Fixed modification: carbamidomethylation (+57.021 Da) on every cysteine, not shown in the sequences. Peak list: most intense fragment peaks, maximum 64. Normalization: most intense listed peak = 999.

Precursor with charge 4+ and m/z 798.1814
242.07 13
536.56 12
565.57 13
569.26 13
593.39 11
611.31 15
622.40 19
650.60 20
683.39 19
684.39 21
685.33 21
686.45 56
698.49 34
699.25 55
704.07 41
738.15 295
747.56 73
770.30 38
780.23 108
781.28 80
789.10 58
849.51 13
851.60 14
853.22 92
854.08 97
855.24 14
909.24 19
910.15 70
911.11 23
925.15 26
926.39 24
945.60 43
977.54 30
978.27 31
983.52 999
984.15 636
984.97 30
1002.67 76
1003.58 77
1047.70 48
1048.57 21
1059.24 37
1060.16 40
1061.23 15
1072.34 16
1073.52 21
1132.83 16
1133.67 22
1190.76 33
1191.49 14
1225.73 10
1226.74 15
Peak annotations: 704.07 is y12++, 747.56 is y13++ +S, 853.22 is y15++ +IV, 910.15 is y16++ +L, 1190.76 is y21++, 983.52 is y27+++
Candidates:
1. IQPGSQQADFLDALIVSMDVIQHETIGK(+4.03)K(+4.03) (0.99)
Mods: a SILAC label on K28 and a SILAC label on K29
Precursor mass error: -0.8 ppm
Bond coverage: 6 of 28
Organism: Homo sapiens
Measured neutral mass: 3188.696 Da
Residues the ladder does not order: I1-Q2, P3-A8, D9-A13, I15-V16, M18-K29

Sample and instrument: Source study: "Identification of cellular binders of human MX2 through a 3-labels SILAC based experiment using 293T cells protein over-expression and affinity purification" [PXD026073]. The sample originates from Homo sapiens. The sample: strain: 293T; material: cell lysate; extract: streptavidin affinity purification. Proteolytic enzyme: trypsin. The data come from LTQ Orbitrap Velos. Expect fragment mass errors of up to 0.5 m/z.